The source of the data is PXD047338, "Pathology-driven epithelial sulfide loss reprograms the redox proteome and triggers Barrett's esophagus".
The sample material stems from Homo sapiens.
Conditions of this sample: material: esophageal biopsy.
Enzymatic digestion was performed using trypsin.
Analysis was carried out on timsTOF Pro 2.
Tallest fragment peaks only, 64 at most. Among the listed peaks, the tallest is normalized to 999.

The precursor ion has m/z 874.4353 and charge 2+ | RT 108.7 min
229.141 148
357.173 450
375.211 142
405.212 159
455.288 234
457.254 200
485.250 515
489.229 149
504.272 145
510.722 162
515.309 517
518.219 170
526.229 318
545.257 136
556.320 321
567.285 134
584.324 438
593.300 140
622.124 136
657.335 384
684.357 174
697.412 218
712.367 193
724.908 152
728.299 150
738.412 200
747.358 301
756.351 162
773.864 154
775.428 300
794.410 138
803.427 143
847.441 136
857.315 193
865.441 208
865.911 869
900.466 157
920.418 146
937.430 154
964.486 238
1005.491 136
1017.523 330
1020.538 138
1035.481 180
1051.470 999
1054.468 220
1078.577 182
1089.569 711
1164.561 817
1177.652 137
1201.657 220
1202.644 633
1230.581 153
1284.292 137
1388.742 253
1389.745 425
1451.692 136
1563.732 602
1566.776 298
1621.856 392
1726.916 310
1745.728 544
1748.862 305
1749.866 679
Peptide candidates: {"AIWNVINW[Trp->Kynurenin]ENVTER": "probable, 90%"}
Molecular formula: C78H118N22O24 | Precursor error: -7.4 ppm | Cleavages seen: 8 of 13 | Protein match: Superoxide dismutase [Mn], mitochondrial (SOD2, P04179) | Species: Homo sapiens
Identified fragments:
229.141 148 <?>
357.173 450 <?>
375.211 142 <?>
405.212 159 <y3>
455.288 234 <?>
457.254 200 <a4>
485.250 515 <b4>
489.229 149 <?>
504.272 145 <y4>
510.722 162 <?>
515.309 517 <?>
518.219 170 <?>
526.229 318 <?>
545.257 136 <?>
556.320 321 <a5>
567.285 134 <b5-NH3>
584.324 438 <b5>
593.300 140 <?>
622.124 136 <?>
657.335 384 <?>
684.357 174 <?>
697.412 218 <b6>
712.367 193 <?>
724.908 152 <?>
728.299 150 <?>
738.412 200 <?>
747.358 301 <y6>
756.351 162 <?>
773.864 154 <y12-NH3^2+>
775.428 300 <?>
794.410 138 <b7-NH3>
803.427 143 <?>
847.441 136 <?>
857.315 193 <?>
865.441 208 <precursor-H2O^2+>
865.911 869 <?>
900.466 157 <?>
920.418 146 <y7-NH3>
937.430 154 <y7>
964.486 238 <?>
1005.491 136 <?>
1017.523 330 <?>
1020.538 138 <?>
1035.481 180 <?>
1051.470 999 <y8>
1054.468 220 <?>
1078.577 182 <?>
1089.569 711 <?>
1164.561 817 <y9>
1177.652 137 <?>
1201.657 220 <?>
1202.644 633 <?>
1230.581 153 <?>
1284.292 137 <?>
1388.742 253 <?>
1389.745 425 <?>
1451.692 136 <?>
1563.732 602 <y12>
1566.776 298 <?>
1621.856 392 <?>
1726.916 310 <?>
1745.728 544 <?>
1748.862 305 <?>
1749.866 679 <?>